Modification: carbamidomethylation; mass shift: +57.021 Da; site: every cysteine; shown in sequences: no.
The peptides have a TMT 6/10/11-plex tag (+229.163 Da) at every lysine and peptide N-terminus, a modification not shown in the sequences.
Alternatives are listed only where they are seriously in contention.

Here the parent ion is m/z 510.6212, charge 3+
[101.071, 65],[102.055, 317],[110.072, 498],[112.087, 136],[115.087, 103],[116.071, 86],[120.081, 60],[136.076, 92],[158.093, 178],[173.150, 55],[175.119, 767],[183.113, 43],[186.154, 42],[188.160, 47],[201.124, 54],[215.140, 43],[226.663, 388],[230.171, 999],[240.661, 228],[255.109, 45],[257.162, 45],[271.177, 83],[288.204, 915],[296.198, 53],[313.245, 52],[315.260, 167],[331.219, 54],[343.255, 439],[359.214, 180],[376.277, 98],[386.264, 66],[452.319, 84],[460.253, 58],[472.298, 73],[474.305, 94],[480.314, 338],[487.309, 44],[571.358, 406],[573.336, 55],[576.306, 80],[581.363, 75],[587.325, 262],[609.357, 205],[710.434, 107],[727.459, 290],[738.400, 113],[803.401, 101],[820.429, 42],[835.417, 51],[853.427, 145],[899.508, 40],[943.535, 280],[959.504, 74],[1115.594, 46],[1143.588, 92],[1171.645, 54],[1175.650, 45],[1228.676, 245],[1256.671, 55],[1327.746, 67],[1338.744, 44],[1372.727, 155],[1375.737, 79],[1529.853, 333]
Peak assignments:
175.119,y1
474.305,y4
571.358,y5
727.459,y6
943.535,y8
1171.645,y10
359.214,b1
472.298,b2
587.325,b3
803.401,b5
959.504,b6
1143.588,b8
1256.671,b9
158.093,y1-NH3
257.162,y2-NH3
710.434,y6-NH3
331.219,a1
1115.594,a8
1228.676,a9
1529.853,p
102.055,imm E
112.087,imm R-NH3
230.171,intact tag
Best candidate: ELDTDRPSLVR
Assignment confidence: 0.99
Chemical formula: C62[13C]4H113N18[15N]O22 | Precursor mass error: +0.4 ppm | Bonds covered: 9 of 10 | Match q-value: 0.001 | Protein match: Eukaryotic translation initiation factor 4E transporter (EIF4ENIF1, Q9NRA8) | Observed mass: 1528.842 Da | Stretches of unproven order: T4-D5

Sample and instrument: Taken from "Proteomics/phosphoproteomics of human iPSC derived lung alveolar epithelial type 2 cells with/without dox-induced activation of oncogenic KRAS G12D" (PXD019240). Organism: Homo sapiens. Recorded for this sample: strain: iPSC line with NKX2-1 GFP and SFTPC tdTomato reporters; material: iPSC-derived alveolar epithelial type 2 cells; genotype: doxycycline-inducible KRAS G12D in AAVS1; extract: whole proteome; tmt mix: doxycycline vs vehicle. The proteins underwent trypsin digestion. Run on Q Exactive HF-X. Where isotope peaks gave a fragment's charge, it was converted to its singly charged m/z.